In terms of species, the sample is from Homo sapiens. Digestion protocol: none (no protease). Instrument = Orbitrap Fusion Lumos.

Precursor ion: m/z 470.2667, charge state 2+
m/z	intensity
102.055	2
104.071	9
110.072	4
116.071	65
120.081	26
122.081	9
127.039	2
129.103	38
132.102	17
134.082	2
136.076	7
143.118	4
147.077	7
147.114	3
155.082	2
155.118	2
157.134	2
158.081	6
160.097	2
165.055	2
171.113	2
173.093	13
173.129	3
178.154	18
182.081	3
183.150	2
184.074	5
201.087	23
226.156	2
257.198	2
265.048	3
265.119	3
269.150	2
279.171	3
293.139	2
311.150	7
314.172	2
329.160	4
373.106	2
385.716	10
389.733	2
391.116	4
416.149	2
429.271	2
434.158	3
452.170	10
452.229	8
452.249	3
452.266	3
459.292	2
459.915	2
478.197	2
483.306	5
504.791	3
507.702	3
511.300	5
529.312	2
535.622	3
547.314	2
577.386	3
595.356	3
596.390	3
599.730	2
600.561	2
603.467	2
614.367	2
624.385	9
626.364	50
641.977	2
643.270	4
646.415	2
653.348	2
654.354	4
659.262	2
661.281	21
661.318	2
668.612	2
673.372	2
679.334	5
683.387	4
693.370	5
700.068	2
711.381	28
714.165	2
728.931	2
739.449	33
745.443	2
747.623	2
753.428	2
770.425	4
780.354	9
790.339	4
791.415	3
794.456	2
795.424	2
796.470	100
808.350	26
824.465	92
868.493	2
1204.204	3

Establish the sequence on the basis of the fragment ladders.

A precursor at m/z 470.2667 with charge 2+ means a neutral mass of 938.519 Da.

With water plus a proton (19.018) as the starting point, the y ladder from the C-terminus reads:
y1 116.071: +97.053 = P
y? 529.312: +413.241 = unidentified residues
y? 626.364: +97.052 = P
y? 739.449: +113.085 = L/I
y? 868.493: +129.044 = E
Final y -> MH+: 71.03 = A

The b-ion series, read from the N-terminus, with a start of 1.007 (one proton):
b2 201.087: +200.080 = a gap, perhaps A + E, or C + P
b3 314.172: +113.085 = L/I
b? 711.381: +397.209 = unidentified residues
b? 824.465: +113.084 = L/I
Step from the final b ion to the whole peptide (MH+ - H2O): 97.05 = P

Given the precursor mass, the b ion at 711.381 and the y ion at 529.312 break bonds that are 300.16 apart: unidentified residues

Putting the steps together: AELP[gap 300.16]LP. This is not a full sequence. I and L are not distinguished.

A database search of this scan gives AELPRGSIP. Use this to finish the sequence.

300.16: RGS, 300.155 by calculation
The whole peptide comes to 938.519 Da, against 938.519 measured.

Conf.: firm, 99%
Fragment ions: 102.055 imm. E, 116.071 y1, 173.093 a2, 201.087 b2, 314.172 b3, 511.300 y5-H2O, 529.312 y5, 626.364 y6, 683.387 a7, 693.370 b7-H2O, 711.381 b7, 739.449 y7, 796.470 a8, 824.465 b8, 868.493 y8